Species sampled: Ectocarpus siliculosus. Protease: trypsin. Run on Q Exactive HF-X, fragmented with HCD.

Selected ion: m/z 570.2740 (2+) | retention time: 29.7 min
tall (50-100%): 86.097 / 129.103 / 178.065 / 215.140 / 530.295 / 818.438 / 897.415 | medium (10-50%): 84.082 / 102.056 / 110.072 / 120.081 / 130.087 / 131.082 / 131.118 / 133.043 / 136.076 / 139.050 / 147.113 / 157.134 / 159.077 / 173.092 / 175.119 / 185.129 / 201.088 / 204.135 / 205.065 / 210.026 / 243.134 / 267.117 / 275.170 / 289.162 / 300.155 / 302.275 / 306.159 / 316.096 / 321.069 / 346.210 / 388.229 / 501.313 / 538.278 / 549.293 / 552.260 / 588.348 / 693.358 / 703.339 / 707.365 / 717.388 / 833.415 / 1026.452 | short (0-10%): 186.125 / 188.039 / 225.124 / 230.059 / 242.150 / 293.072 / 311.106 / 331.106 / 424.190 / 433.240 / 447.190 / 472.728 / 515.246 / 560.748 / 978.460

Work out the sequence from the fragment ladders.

The precursor at m/z 570.2740 with charge 2+ has a neutral mass of 1138.533 Da.

With water plus a proton (19.018) as the starting point, the y ladder from the C-terminus reads:
y1 147.113: +128.095 = K
y2 204.135: +57.022 = G
y3 275.170: +71.035 = A
y4 346.210: +71.040 = A
y5 433.240: +87.030 = S
y6 530.295: +97.055 = P
y7 693.358: +163.063 = Y
y9 897.415: +204.057 = a gap (could be G + M(+15.99), in either order)
y10 1026.452: +129.037 = maybe E
Intact peptide (MH+) less the final y ion: 113.09 = L/I

The b-ion series, read from the N-terminus, with a start of 1.007 (one proton):
b2 243.134: +242.127 = a gap (could be E + L/I, or K + N, in either order)
b3 300.155: +57.021 = G
b4 447.190: +147.035 = M(+15.99)

Combined: L[129.037 Da]GM(+15.99)YPSAAGK. These steps give only the mass of each gap. Leu and Ile weigh the same, so both are written L.

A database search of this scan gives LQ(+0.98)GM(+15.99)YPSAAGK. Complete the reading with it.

Gap 129.037 -> Q(+0.98) (129.043)
Its calculated mass is 1138.533 Da, and the precursor gives 1138.533.

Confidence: very high, 99%
Annotation:
84.082,Imm-K-NH3
86.097,Imm-L/I
129.103,y1-H2O
130.087,y1-NH3
136.076,Imm-Y
147.113,y1
186.125,y2-H2O
204.135,y2
215.140,a2
225.124,b2-H2O
243.134,b2
275.170,y3
300.155,b3
346.210,y4
433.240,y5
447.190,b4
530.295,y6
538.278,precursor-CH4SO++
693.358,y7
833.415,y9-CH4SO
897.415,y9
1026.452,y10